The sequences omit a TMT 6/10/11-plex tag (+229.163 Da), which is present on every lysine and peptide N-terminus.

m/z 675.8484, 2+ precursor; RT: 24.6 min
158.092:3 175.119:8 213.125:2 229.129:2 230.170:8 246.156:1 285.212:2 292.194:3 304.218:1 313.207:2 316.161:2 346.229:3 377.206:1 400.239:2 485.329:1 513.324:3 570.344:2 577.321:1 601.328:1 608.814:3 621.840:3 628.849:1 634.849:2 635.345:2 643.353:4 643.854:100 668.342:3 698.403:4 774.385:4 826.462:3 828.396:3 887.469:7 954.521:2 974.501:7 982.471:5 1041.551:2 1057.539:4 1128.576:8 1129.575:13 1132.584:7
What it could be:
1. M[+15.9949]SLGQQQSAR: 99%
Chemical formula: C51[13C]4H96N17[15N]O19S; Monoisotopic mass: 1349.6924 Da; Bonds covered: 5 of 9; From protein: LIM and cysteine-rich domains protein 1 (LMCD1, A0A9L0SPP5); Protein positions: 38-47; Observed mass: 1349.682 Da; Order not fixed by the main ion series: G4-S8
Peak labels: y1-NH3 at 158.09; y1 at 175.12; y2-NH3 at 229.13; intact tag at 230.17; y2 at 246.16; y3-NH3 at 316.16; b1 at 377.21; b2-CH4SO at 400.24; b3-CH4SO at 513.32; b4-CH4SO at 570.34; b3 at 577.32; parent-CH4SO++ at 643.85; b5-CH4SO at 698.40; y7 at 774.39; b6-CH4SO at 826.46; y8 at 887.47; b7-CH4SO at 954.52; y9 at 974.50; b8-CH4SO at 1041.55

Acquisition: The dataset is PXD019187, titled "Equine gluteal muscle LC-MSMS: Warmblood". Derived from Equus caballus. Recorded for this sample: strain: Warmblood; material: gluteus medius muscle; mixed groups: myofibrillar myopathy and control horses in one TMT10 set; extract: RIPA buffer protein extract, tryptic peptides. Proteins were proteolysed with trypsin. The mass spectrometer used for acquisition was Q Exactive HF.